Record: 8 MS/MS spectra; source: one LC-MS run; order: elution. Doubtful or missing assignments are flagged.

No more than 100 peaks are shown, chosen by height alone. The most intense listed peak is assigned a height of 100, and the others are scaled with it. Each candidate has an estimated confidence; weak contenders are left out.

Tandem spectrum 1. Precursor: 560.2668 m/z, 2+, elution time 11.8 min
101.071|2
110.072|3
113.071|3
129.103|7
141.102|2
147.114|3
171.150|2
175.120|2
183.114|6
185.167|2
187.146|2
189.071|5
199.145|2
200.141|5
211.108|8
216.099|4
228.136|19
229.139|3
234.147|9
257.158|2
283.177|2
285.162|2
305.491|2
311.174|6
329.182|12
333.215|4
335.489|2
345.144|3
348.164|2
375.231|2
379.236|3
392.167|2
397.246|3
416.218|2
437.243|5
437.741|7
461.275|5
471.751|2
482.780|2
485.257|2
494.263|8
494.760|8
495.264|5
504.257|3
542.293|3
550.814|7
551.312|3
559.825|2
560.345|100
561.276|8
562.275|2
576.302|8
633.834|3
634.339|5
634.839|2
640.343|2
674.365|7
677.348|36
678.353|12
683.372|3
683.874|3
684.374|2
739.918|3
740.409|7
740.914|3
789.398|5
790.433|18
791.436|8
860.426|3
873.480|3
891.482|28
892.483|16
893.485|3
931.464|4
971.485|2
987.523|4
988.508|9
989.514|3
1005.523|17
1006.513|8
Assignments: 674.365 y7; 789.398 y8; 189.071 b2; 931.464 y10; 860.426 y9; 504.257 y5; 175.120 y1
Sequences that fit:
1. GMAADLGASNGR [fairly high]
Probably mixed in: INTLTDQVSK (2+), giving 147.114 y1; 228.136 b2; 234.147 y2; 333.215 y3; 461.275 y4; 576.302 y5; 677.348 y6; 790.433 y7; 891.482 y8

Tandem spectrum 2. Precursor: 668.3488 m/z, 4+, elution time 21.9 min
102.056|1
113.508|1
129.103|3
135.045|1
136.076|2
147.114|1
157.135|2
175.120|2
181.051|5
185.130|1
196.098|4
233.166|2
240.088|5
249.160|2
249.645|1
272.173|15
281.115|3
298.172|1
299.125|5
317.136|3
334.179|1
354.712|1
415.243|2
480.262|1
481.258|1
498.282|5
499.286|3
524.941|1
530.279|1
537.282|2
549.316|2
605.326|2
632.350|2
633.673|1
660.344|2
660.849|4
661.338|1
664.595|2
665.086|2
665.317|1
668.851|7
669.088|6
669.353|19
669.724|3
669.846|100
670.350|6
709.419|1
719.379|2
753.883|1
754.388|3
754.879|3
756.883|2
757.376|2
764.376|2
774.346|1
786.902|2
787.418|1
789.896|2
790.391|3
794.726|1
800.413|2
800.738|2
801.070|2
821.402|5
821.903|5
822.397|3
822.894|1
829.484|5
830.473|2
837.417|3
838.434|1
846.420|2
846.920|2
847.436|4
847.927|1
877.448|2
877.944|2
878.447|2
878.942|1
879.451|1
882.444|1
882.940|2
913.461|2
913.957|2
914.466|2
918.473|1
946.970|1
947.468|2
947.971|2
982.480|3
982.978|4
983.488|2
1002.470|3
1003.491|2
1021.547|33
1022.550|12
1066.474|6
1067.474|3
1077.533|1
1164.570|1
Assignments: 498.282 b5; 837.417 y16-H2O 2+; 499.286 b5 isotope; 136.076 imm Y; 175.120 y1; 846.420 y8; 298.172 b6 2+; 354.712 b7 2+; 753.883 y14 2+; 102.056 imm E; 249.645 b5 2+; 480.262 y4; 481.258 b5-NH3
Sequences that fit:
1. RAAAQPLAEANAGSVFRNPPGDYAAR [fairly high]

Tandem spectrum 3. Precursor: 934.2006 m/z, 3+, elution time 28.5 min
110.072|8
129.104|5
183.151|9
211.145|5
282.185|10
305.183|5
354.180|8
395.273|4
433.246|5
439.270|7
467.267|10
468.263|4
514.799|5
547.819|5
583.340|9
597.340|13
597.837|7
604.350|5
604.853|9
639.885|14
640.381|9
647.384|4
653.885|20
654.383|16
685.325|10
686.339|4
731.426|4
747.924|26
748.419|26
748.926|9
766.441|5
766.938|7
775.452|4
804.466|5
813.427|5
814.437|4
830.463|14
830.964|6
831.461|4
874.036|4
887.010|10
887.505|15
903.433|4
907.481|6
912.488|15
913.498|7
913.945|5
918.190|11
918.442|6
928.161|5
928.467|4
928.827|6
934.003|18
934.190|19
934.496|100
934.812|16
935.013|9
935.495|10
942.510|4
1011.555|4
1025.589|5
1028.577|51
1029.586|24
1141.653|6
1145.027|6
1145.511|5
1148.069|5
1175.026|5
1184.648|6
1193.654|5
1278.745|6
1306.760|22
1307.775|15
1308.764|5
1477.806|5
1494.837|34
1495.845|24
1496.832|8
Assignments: 1028.577 y10; 1494.837 y15; 748.419 y15 2+ isotope; 747.924 y15 2+; 1029.586 y10 isotope; 1495.845 y15 isotope; 1306.760 b12; 653.885 b12 2+; 654.383 b12 2+ isotope; 887.505 y18-H2O 2+; 912.488 b8; 830.463 b16 2+; 597.340 b11 2+; 282.185 int PLA; 467.267 int PGAQL; 887.010 b17 2+; 685.325 b6; 748.926 y15 2+ 2nd isotope; 183.151 int PL-CO; 354.180 int PGAQ; 913.498 b8 isotope; 766.938 b15 2+ isotope; 597.837 b11 2+ isotope; 1278.745 y25-NH3 2+; 1184.648 b23 2+; 1141.653 y11; 830.964 b16 2+ isotope; 211.145 int PL; 1193.654 b11; 129.104 y1-H2O; 813.427 b7; 514.799 y10 2+; 1477.806 y15-NH3; 433.246 y4; 766.441 b15 2+; 804.466 y16 2+; 305.183 y3; 831.461 b16 2+ 2nd isotope; 647.384 y6; 1011.555 y10-NH3; 814.437 b7 isotope
Sequences that fit:
1. NLREGDKVPLALPGAQLPNGLTIQASK [fairly high]

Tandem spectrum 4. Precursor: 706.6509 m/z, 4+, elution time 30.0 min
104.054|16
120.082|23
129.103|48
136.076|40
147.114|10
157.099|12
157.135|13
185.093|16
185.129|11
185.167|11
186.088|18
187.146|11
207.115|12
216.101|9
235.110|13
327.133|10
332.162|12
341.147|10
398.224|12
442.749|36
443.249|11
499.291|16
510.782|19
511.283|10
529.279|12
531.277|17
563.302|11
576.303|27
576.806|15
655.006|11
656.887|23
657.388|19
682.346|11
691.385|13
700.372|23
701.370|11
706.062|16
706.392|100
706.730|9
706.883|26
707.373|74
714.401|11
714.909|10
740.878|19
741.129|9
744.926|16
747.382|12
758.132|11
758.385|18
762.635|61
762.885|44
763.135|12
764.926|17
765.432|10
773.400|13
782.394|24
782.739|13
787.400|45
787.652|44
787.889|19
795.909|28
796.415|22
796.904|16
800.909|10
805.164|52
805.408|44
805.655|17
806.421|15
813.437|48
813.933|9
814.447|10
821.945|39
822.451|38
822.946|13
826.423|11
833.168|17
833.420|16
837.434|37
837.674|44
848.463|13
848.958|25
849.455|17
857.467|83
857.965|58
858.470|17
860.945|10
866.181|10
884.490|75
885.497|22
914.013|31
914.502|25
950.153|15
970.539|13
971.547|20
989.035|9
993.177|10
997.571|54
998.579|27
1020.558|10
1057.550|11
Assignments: 857.467 y15 2+; 884.490 b8; 857.965 y15 2+ isotope; 997.571 b9; 129.103 y1-H2O; 821.945 y14 2+; 822.451 y14 2+ isotope; 442.749 b8 2+; 914.013 y16 2+; 998.579 b9 isotope; 848.958 y15-NH3 2+; 700.372 b6; 656.887 y11 2+; 885.497 b8 isotope; 657.388 y11 2+ isotope; 858.470 y15 2+ 2nd isotope; 764.926 y13 2+; 849.455 y15-NH3 2+ isotope; 499.291 b9 2+; 822.946 y14 2+ 2nd isotope; 398.224 b7-H2O 2+; 443.249 b8 2+ isotope; 714.401 y12 2+; 701.370 b6 isotope; 765.432 y13 2+ isotope; 147.114 y1; 714.909 y12 2+ isotope
Sequences that fit:
1. RLEAETLALLANTDSPEEIRNLKVK [fairly high]

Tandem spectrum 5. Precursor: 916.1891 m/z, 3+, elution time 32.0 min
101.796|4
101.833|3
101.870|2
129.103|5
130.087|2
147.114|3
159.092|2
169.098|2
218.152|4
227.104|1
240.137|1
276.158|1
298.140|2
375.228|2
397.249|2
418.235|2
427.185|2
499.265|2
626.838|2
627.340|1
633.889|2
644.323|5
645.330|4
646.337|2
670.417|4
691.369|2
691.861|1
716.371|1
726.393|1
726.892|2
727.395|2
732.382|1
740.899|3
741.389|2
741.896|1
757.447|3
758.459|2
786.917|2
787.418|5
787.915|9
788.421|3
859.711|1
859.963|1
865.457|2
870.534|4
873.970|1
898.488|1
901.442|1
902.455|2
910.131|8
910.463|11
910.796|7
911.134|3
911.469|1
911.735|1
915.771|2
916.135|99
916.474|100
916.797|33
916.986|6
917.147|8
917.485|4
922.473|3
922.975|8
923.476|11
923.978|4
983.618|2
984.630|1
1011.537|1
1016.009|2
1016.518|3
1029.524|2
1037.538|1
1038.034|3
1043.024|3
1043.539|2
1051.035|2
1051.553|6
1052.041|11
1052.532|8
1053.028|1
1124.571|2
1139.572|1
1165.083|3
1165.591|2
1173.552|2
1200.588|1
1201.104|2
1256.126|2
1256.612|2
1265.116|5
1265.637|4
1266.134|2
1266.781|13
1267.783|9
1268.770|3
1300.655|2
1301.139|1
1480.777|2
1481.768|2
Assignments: 1266.781 y12; 1267.783 y12 isotope; 129.103 y1-H2O; 670.417 y6; 870.534 y8; 757.447 y7; 740.899 b15 2+; 147.114 y1; 983.618 y9; 633.889 y12 2+; 169.098 b2; 375.228 y3; 1480.777 b15; 626.838 b13 2+; 691.369 b14 2+; 1481.768 b15 isotope; 130.087 y1-NH3; 397.249 int PSVL; 732.382 b15-NH3 2+; 240.137 b3; 276.158 y2; 873.970 b18-NH3 2+; 627.340 b13 2+ isotope; 1139.572 b12; 726.393 b8
Sequences that fit:
1. APATNGTINNGKIEVPSVLLSPVVVEK [high]
Probably mixed in: QRVDLVAREVYGADGVDWAPEAEAK (3+), giving 218.152 y2; 418.235 y4; 499.265 b4; 644.323 y6; 901.442 y8

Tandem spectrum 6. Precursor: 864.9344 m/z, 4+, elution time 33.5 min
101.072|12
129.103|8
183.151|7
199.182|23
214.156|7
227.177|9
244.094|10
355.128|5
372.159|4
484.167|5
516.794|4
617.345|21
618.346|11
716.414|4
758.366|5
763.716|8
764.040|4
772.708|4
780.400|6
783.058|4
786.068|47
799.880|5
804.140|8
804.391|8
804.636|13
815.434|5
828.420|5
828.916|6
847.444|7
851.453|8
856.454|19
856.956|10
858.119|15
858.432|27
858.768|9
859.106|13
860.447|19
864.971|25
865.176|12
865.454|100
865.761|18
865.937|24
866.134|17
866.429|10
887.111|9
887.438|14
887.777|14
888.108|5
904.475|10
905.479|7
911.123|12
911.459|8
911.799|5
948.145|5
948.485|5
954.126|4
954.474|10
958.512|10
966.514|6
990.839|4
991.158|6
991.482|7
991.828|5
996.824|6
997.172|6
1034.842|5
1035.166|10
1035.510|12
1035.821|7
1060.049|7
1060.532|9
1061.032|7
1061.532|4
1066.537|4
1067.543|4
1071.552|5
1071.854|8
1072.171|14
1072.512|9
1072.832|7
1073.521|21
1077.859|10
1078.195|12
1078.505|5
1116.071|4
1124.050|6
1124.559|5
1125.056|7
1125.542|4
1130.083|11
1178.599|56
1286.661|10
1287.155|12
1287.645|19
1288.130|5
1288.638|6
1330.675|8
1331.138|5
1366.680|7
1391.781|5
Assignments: 199.182 a2; 617.345 y5; 887.438 y23 3+ isotope; 887.777 y23 3+ 2nd isotope; 101.072 imm Q; 618.346 y5 isotope; 904.475 y8; 887.111 y23 3+; 227.177 b2; 905.479 y8 isotope; 780.400 b7-H2O; 828.916 y14 2+ isotope; 888.108 y23 3+ 3rd isotope; 1034.842 y27 3+; 828.420 y14 2+; 516.794 y9 2+; 716.414 y6
Sequences that fit:
1. LIQDQEASPEVQGMFKHLEEDKGMVPPTFR [fairly high]

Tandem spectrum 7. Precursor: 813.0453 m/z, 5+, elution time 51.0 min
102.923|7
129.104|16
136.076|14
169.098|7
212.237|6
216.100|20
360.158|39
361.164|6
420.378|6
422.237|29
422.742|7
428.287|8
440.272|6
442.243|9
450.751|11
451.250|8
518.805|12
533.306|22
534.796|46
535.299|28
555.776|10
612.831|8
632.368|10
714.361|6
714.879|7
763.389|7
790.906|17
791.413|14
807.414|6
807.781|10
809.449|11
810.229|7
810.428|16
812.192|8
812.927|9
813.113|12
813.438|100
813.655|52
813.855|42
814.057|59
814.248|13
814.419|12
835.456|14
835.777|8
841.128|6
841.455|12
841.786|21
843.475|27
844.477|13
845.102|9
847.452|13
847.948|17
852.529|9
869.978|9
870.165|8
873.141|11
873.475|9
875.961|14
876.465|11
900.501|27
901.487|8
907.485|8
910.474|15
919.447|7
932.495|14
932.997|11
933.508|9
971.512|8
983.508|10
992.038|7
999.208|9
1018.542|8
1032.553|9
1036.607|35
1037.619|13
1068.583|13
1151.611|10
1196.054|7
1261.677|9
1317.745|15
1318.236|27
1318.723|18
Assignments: 534.796 y11 2+; 360.158 int PFD; 422.237 y8 2+; 535.299 y11 2+ isotope; 900.501 y9; 843.475 y8; 533.306 y5; 847.948 b16 2+ isotope; 790.906 b15 2+; 932.495 b18 2+; 875.961 b17 2+; 791.413 b15 2+ isotope; 1068.583 y11; 844.477 y8 isotope; 847.452 b16 2+; 932.997 b18 2+ isotope; 876.465 b17 2+ isotope; 450.751 y9 2+; 555.776 b11 2+; 632.368 y6; 442.243 y9-NH3 2+; 1032.553 b20 2+; 971.512 y10; 451.250 y9 2+ isotope; 422.742 y8 2+ isotope; 714.361 y14 2+; 841.128 b24 3+; 361.164 int PFD isotope
Sequences that fit:
1. SKGLSGKDAEHILDEIGITVNKNTIPFDPAGPNVTSGIR [fairly high]

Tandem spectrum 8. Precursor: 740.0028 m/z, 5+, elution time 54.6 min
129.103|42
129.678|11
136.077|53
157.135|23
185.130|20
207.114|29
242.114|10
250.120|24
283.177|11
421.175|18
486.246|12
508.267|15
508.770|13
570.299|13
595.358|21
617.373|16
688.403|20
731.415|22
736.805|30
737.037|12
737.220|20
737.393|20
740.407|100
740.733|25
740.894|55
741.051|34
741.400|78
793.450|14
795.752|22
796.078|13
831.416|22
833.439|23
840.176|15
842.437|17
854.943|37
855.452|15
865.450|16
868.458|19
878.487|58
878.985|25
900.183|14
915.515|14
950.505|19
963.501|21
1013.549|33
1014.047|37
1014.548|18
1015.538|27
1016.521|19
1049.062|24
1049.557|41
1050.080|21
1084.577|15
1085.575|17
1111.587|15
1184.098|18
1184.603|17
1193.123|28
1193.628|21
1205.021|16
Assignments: 136.077 imm Y; 129.103 y1-H2O; 1049.557 y19 2+ isotope; 1014.047 y18 2+ isotope; 1013.549 y18 2+; 1015.538 b10; 1049.062 y19 2+; 833.439 y15-NH3 2+; 595.358 int PGKQIA; 688.403 y7; 1014.548 y18 2+ 2nd isotope; 421.175 b4; 1184.098 y22-NH3 2+; 1184.603 y22-NH3 2+ isotope; 617.373 y6; 1111.587 b11-NH3; 1084.577 y20 2+; 508.267 b10 2+; 508.770 b10 2+ isotope; 283.177 int PGK
Sequences that fit:
1. AGYEPGKQIALAIDTAATELYRDGIYNLAGEGVKK [low]

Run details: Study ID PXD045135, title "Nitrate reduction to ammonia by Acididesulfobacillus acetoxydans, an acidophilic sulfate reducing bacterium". Organism: Acididesulfobacillus acetoxydans. Conditions of this sample: strain: DSM 29876; material: cells; medium: anoxic basal medium with glycerol and yeast extract; time: mid-exponential phase; treatment: sulfate as electron acceptor (20 mM sulfate). For digestion, trypsin was used. Instrument used: Orbitrap Exploris 480. Fragmentation used: HCD.